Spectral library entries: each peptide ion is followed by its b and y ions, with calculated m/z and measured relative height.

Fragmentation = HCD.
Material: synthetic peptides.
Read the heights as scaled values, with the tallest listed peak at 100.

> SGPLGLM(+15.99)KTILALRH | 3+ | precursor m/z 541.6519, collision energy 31
<peaks>
145.061 ... 10 [b2]
156.077 ... 38 [y1]
242.114 ... 35 [b3]
248.653 ... 5 [y4^2+]
305.195 ... 22 [y5^2+]
312.178 ... 7 [y2]
355.198 ... 6 [b4]
361.737 ... 4 [y6^2+]
400.720 ... 2 [b8^2+]
412.219 ... 3 [b5]
425.262 ... 24 [y3]
451.244 ... 18 [b9^2+]
476.309 ... 4 [y8^2+]
496.299 ... 73 [y4]
507.786 ... 2 [b10^2+]
525.303 ... 3 [b6]
549.826 ... 11 [y9^2+]
606.368 ... 9 [y10^2+]
609.383 ... 100 [y5]
634.879 ... 70 [y11^2+]
656.389 ... 4 [b13^2+]
672.339 ... 2 [b7]
691.421 ... 26 [y12^2+]
722.467 ... 16 [y6]
734.439 ... 5 [b14^2+]
739.947 ... 17 [y13^2+]
768.458 ... 3 [y14^2+]
800.433 ... 2 [b8]
823.515 ... 12 [y7]
901.481 ... 11 [b9]
951.610 ... 4 [y8]
1014.565 ... 5 [b10]
</peaks>

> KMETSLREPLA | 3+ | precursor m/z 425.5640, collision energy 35
<peaks>
203.139 ... 6 [y2]
260.143 ... 8 [b2]
300.192 ... 1 [y3]
389.185 ... 5 [b3]
393.229 ... 1 [y7^2+]
423.729 ... 16 [b7^2+]
488.250 ... 100 [b8^2+]
490.233 ... 3 [b4]
536.776 ... 55 [b9^2+]
577.265 ... 2 [b5]
585.336 ... 4 [y5]
593.318 ... 6 [b10^2+]
690.349 ... 1 [b6]
698.420 ... 2 [y6]
785.452 ... 1 [y7]
846.450 ... 1 [b7]
975.493 ... 2 [b8]
1072.546 ... 1 [b9]
</peaks>

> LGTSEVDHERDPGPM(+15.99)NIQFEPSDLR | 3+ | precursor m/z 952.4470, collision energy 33
<peaks>
171.113 ... 6 [b2]
175.119 ... 20 [y1]
288.203 ... 100 [y2]
488.235 ... 3 [b5]
587.304 ... 29 [b6]
587.315 ... 29 [y5]
620.284 ... 5 [b11^2+]
697.321 ... 6 [b13^2+]
702.330 ... 4 [b7]
716.357 ... 10 [y6]
745.847 ... 4 [b14^2+]
808.891 ... 4 [y14^2+]
819.365 ... 4 [b15^2+]
839.389 ... 5 [b8]
863.426 ... 25 [y7]
876.386 ... 6 [b16^2+]
944.455 ... 4 [y16^2+]
968.432 ... 7 [b9]
991.484 ... 25 [y8]
1077.505 ... 4 [y18^2+]
1104.568 ... 10 [y9]
1135.019 ... 5 [y19^2+]
1218.611 ... 7 [y10]
1239.560 ... 18 [b11]
1393.634 ... 5 [b13]
</peaks>

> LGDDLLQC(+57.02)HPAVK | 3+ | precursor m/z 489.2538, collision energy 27
<peaks>
147.113 ... 9 [y1]
171.113 ... 16 [b2]
207.639 ... 1 [y4^2+]
246.181 ... 4 [y2]
276.169 ... 1 [y5^2+]
286.140 ... 5 [b3]
317.218 ... 2 [y3]
356.184 ... 1 [y6^2+]
401.167 ... 14 [b4]
414.271 ... 23 [y4]
420.213 ... 4 [y7^2+]
476.755 ... 16 [y8^2+]
514.251 ... 8 [b5]
526.745 ... 1 [b9^2+]
533.297 ... 15 [y9^2+]
551.330 ... 6 [y5]
575.271 ... 1 [b10^2+]
590.811 ... 15 [y10^2+]
610.790 ... 1 [b11^2+]
627.335 ... 1 [b6]
648.324 ... 30 [y11^2+]
660.324 ... 2 [b12^2+]
676.835 ... 100 [y12^2+]
711.361 ... 15 [y6]
755.393 ... 1 [b7]
839.419 ... 15 [y7]
952.503 ... 9 [y8]
1052.483 ... 1 [b9]
1065.587 ... 1 [y9]
1149.536 ... 1 [b10]
1180.614 ... 1 [y10]
</peaks>

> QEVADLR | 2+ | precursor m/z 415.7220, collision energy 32
<peaks>
175.119 ... 11 [y1]
258.108 ... 3 [b2]
287.171 ... 1 [y5^2+]
288.203 ... 100 [y2]
357.177 ... 1 [b3]
403.230 ... 14 [y3]
474.267 ... 28 [y4]
573.336 ... 23 [y5]
702.378 ... 4 [y6]
</peaks>

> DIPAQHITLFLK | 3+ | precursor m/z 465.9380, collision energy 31
<peaks>
147.113 ... 43 [y1]
229.118 ... 25 [b2]
260.197 ... 30 [y2]
407.265 ... 16 [y3]
436.274 ... 17 [y7^2+]
500.303 ... 2 [y8^2+]
520.349 ... 10 [y4]
535.821 ... 28 [y9^2+]
584.348 ... 100 [y10^2+]
621.397 ... 41 [y5]
734.481 ... 27 [y6]
871.540 ... 33 [y7]
999.599 ... 8 [y8]
1070.636 ... 6 [y9]
</peaks>

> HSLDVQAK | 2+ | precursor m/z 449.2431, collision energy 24
<peaks>
147.113 ... 38 [y1]
218.150 ... 39 [y2]
225.098 ... 62 [b2]
445.277 ... 34 [y4]
552.278 ... 25 [b5]
673.388 ... 69 [y6]
760.420 ... 100 [y7]
</peaks>

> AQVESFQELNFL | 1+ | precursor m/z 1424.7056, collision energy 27
<peaks>
200.103 ... 14 [b2]
279.170 ... 3 [y2]
299.171 ... 13 [b3]
393.213 ... 2 [y3]
428.214 ... 24 [b4]
506.297 ... 5 [y4]
515.246 ... 28 [b5]
635.340 ... 4 [y5]
662.314 ... 33 [b6]
763.398 ... 26 [y6]
790.373 ... 49 [b7]
910.467 ... 6 [y7]
919.416 ... 100 [b8]
1032.500 ... 69 [b9]
1126.542 ... 4 [y9]
1146.543 ... 36 [b10]
1225.610 ... 3 [y10]
1293.611 ... 97 [b11]
</peaks>

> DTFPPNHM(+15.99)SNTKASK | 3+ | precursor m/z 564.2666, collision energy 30
<peaks>
147.113 ... 4 [y1]
217.082 ... 14 [b2]
234.145 ... 3 [y2]
305.182 ... 4 [y3]
510.251 ... 3 [y9^2+]
558.256 ... 4 [b5]
615.798 ... 22 [y11^2+]
664.325 ... 100 [y12^2+]
737.859 ... 19 [y13^2+]
882.435 ... 1 [y8]
</peaks>

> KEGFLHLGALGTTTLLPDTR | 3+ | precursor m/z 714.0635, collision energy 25
<peaks>
175.119 ... 7 [y1]
244.627 ... 3 [y4^2+]
258.145 ... 3 [b2]
276.167 ... 43 [y2]
301.169 ... 2 [y5^2+]
356.692 ... 3 [b6^2+]
391.194 ... 2 [y3]
413.235 ... 4 [b7^2+]
441.745 ... 5 [b8^2+]
458.759 ... 3 [y8^2+]
462.235 ... 2 [b4]
477.264 ... 23 [b9^2+]
488.246 ... 75 [y4]
533.806 ... 28 [b10^2+]
562.317 ... 17 [b11^2+]
575.319 ... 3 [b5]
601.330 ... 45 [y5]
612.840 ... 23 [b12^2+]
663.364 ... 17 [b13^2+]
712.378 ... 9 [b6]
713.888 ... 100 [b14^2+]
770.430 ... 33 [b15^2+]
815.462 ... 31 [y7]
825.462 ... 6 [b7]
826.972 ... 31 [b16^2+]
916.510 ... 20 [y8]
933.012 ... 9 [b18^2+]
942.023 ... 5 [y18^2+]
953.520 ... 4 [b9]
1006.544 ... 7 [y19^2+]
1017.557 ... 7 [y9]
1074.579 ... 19 [y10]
1123.626 ... 3 [b11]
1315.722 ... 4 [y13]
</peaks>

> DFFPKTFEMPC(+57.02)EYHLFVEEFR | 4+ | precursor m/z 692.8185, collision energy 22
<peaks>
263.103 ... 26 [b2]
322.187 ... 2 [y2]
410.171 ... 9 [b3]
506.742 ... 9 [b8^2+]
538.780 ... 1 [y8^2+]
542.585 ... 56 [y12^3+]
572.263 ... 4 [b9^2+]
580.273 ... 1 [y4]
586.266 ... 8 [y13^3+]
620.311 ... 2 [y9^2+]
679.341 ... 3 [y5]
684.833 ... 2 [y10^2+]
736.366 ... 2 [b6]
754.683 ... 2 [y17^3+]
764.848 ... 7 [y11^2+]
787.034 ... 44 [y18^3+]
813.375 ... 100 [y12^2+]
826.409 ... 2 [y6]
836.057 ... 52 [y19^3+]
878.895 ... 7 [y13^2+]
883.435 ... 2 [b7]
939.493 ... 1 [y7]
943.416 ... 3 [y14^2+]
1012.477 ... 29 [b8]
1143.518 ... 10 [b9]
</peaks>

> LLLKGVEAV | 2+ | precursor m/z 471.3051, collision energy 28
<peaks>
118.086 ... 67 [y1]
189.123 ... 42 [y2]
227.175 ... 38 [b2]
318.166 ... 2 [y3]
340.259 ... 4 [b3]
377.247 ... 5 [b7^2+]
412.766 ... 3 [b8^2+]
417.234 ... 2 [y4]
468.354 ... 4 [b4]
474.256 ... 2 [y5]
525.376 ... 3 [b5]
602.351 ... 16 [y6]
624.444 ... 13 [b6]
715.435 ... 100 [y7]
753.487 ... 43 [b7]
824.524 ... 41 [b8]
828.519 ... 19 [y8]
</peaks>